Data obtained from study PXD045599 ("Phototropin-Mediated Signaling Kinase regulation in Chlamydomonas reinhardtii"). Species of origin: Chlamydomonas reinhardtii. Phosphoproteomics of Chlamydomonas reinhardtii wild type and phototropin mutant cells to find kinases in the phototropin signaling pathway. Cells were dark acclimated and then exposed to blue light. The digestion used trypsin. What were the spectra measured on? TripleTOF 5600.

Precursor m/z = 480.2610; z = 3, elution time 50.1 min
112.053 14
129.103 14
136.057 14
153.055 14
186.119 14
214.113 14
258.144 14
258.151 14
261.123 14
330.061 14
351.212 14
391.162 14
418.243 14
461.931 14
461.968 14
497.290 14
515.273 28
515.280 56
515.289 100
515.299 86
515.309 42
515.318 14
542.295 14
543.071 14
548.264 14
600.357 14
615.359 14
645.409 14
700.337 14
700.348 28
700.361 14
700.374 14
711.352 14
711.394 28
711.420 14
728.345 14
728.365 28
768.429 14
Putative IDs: {"NVVTGAEGPVPATAR": 0.90}
Formula: C61H103N19O21
Theoretical neutral mass: 1437.7576 Da
Backbone bonds with an ion: 5 of 14
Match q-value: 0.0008
From protein: Aconitate hydratase, mitochondrial (CHLRE_01g042750v5, A0A2K3E7I5)
Species: Chlamydomonas reinhardtii
Stretches of unproven order: N1-A6, P9-V10, A12-R15
Interpreted peaks:
112.053 14 none
129.103 14 none
136.057 14 none
153.055 14 none
186.119 14 none
214.113 14 none
258.144 14 internal-VTG
258.151 14 y5++
261.123 14 none
330.061 14 none
351.212 14 none
391.162 14 none
418.243 14 y4
461.931 14 none
461.968 14 none
497.290 14 y5-H2O
515.273 28 none
515.280 56 none
515.289 100 y5
515.299 86 none
515.309 42 none
515.318 14 none
542.295 14 b6
543.071 14 none
548.264 14 none
600.357 14 none
615.359 14 none
645.409 14 none
700.337 14 none
700.348 28 none
700.361 14 a8
700.374 14 none
711.352 14 none
711.394 28 none
711.420 14 y7
728.345 14 none
728.365 28 b8
768.429 14 y8